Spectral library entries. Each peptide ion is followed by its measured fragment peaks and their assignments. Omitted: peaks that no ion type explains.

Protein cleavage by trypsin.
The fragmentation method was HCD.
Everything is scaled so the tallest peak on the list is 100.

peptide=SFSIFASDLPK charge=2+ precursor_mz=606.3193
977.528,53 <y9>
890.497,23 <y8>
777.414,90 <y7>
630.346,31 <y6>
559.307,16 <y5>
322.140,23 <b3>
304.129,34 <b3-H2O>
244.165,37 <y2>
235.108,45 <b2>
207.112,100 <a2>
120.080,28 <imm F>
86.096,35 <imm L/I>
How sure: high